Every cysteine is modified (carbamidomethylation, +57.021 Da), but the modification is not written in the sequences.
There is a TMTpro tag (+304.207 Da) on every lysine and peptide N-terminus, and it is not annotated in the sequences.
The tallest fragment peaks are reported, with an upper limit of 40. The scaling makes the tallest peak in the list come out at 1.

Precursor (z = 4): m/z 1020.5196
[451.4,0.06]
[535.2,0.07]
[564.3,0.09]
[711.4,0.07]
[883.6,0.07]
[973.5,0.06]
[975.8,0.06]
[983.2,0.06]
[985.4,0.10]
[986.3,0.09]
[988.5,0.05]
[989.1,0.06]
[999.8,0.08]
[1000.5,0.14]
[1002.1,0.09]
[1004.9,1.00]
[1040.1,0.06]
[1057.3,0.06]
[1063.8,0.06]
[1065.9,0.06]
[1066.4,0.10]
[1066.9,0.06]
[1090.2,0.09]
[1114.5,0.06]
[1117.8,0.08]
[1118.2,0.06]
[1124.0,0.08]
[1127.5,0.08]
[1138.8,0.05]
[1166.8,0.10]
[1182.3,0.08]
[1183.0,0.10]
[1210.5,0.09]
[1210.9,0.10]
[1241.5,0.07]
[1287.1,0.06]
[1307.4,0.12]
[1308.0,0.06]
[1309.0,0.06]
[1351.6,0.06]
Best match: DDNPNLPPLVRPEVDVM[Oxidation]CTAFHDNEATFLK
ID confidence: probable
Molecular formula: C167[13C]14H282N42[15N]4O56S2 | Matched intensity: 24% | Backbone bonds with an ion: 10 of 29 | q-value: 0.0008 | Observed mass: 4078.049 Da
Peak identities:
451.4 → y1
535.2 → b2
564.3 → y2
711.4 → y3
883.6 → y5
973.5 → b6
985.4 → b23³⁺
988.5 → b15²⁺
1066.4 → b25³⁺
1090.2 → b26³⁺
1210.5 → b29³⁺
1241.5 → y8

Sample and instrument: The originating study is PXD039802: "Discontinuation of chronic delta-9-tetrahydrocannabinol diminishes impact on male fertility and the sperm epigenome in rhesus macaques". Sample: Macaca mulatta. Adult male rhesus macaques consumed daily THC edibles with stepwise dose increases, then stopped THC; each animal served as its own control. Seminal fluid was sampled before THC, at moderate and heavy THC doses, and after discontinuation, and compared by TMT quantitative proteomics. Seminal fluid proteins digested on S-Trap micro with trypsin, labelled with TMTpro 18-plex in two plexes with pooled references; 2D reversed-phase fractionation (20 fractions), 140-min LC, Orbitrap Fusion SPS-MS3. Sample details: run type: fraction series; material: seminal fluid; mixed conditions: pre-THC, moderate THC, heavy THC and post-discontinuation samples plus pooled reference. Proteolytic enzyme: trypsin. Mass spectrometer: Orbitrap Fusion. Fragment tolerance: 0.5 m/z.